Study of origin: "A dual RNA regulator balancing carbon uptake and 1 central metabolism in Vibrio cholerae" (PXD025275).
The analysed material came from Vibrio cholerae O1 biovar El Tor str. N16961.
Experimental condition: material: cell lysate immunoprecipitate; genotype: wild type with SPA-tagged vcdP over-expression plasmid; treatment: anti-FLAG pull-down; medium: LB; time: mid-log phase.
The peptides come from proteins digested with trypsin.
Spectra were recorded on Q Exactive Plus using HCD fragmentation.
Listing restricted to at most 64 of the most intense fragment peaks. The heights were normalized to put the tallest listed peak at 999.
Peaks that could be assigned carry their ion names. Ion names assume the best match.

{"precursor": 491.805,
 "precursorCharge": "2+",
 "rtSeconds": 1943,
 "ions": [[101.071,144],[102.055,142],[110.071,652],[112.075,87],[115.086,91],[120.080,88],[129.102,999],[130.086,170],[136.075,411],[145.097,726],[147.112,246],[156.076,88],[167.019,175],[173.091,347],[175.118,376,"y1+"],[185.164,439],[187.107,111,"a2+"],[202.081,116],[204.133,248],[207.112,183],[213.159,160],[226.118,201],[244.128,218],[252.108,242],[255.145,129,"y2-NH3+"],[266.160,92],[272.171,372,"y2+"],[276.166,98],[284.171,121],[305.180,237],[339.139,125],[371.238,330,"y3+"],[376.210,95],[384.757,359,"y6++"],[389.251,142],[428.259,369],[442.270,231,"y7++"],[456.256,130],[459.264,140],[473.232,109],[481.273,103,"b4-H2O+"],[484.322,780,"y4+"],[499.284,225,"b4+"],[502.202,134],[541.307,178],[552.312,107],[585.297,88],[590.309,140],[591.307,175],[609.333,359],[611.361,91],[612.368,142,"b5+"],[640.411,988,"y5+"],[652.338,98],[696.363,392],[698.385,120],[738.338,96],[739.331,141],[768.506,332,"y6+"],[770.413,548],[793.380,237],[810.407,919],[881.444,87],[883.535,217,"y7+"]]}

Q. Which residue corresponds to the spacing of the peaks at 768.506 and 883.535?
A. The gap amounts to 115.029; the matching residue is aspartate (D) at residue mass 115.027.

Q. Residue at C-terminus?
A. Arginine, symbol R.

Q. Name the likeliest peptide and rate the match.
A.
1. VDKK[Formyl]IVPR - good, 90%

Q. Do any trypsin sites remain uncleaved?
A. The number of missed sites is 1: after K3.